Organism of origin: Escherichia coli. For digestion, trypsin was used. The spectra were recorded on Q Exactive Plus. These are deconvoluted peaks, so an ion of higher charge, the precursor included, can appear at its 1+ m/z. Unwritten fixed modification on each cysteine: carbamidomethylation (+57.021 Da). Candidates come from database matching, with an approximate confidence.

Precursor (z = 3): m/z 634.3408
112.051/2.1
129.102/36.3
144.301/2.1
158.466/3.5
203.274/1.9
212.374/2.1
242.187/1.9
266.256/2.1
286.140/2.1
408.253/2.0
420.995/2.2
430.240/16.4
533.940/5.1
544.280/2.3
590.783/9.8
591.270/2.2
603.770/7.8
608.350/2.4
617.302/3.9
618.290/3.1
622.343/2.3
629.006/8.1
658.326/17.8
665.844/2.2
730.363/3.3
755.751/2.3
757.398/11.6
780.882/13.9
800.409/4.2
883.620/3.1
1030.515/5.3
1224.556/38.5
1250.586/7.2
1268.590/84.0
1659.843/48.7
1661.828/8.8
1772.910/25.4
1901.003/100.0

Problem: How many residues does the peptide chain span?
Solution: A total of 18 residues.

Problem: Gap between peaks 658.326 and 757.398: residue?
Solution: Gap of 99.072 observed, consistent with residue mass 99.068 for valine (V).

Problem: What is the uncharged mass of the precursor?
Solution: In daltons, 1900.001, from (m/z − 1.00728) × 3.

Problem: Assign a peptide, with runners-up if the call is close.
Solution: KIVTEGDKSSVVNNPTGR (0.99)

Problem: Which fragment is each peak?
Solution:
242.187  b2
430.240  y4
544.280  y5
622.343  b12++
658.326  y6
665.844  y13++
730.363  y14++
757.398  y7
780.882  y15++
1030.515  y10
1659.843  y16
1772.910  y17
1901.003  prec